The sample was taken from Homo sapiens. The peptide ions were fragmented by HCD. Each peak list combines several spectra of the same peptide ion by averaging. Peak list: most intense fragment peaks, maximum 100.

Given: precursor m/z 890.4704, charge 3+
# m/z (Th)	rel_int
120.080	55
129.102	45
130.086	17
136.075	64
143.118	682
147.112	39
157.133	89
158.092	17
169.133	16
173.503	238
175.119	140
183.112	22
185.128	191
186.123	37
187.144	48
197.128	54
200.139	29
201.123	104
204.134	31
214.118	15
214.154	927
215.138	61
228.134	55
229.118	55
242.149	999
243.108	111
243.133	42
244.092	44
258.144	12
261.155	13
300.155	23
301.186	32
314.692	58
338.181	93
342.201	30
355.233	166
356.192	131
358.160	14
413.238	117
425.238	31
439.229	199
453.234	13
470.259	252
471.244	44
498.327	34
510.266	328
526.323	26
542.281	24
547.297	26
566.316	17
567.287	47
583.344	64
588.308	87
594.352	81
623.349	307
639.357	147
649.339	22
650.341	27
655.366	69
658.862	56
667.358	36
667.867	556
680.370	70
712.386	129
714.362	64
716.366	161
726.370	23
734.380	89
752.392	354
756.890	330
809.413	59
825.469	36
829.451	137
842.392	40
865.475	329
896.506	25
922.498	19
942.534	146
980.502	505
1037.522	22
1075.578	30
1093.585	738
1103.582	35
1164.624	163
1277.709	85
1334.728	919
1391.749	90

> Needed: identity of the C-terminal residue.
R, arginine.

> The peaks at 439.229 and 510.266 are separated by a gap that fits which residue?
The separation is 71.037, consistent with alanine (A) at residue mass 71.037.

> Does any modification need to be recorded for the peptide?
No, there is none to report.

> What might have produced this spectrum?
LRDYQELMNTKLALDLEIATYR
P(correct): 0.99

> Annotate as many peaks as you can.
y_1 175.12
y_2 338.18
y_3 439.23
y_4 510.27
y_5 623.35
y_6 752.39
y_7 865.48
y_8 980.50
y_9 1093.59
y_9^2+ 547.30
y_10 1164.62
y_11 1277.71
y_11^2+ 639.36
y_1-NH3 158.09
y_6-H2O 734.38
y_9-H2O 1075.58
ALD internal 300.16
LDL internal 342.20
DLE internal 358.16
LALD internal 413.24
LDLE internal 471.24
Imm-Y 136.08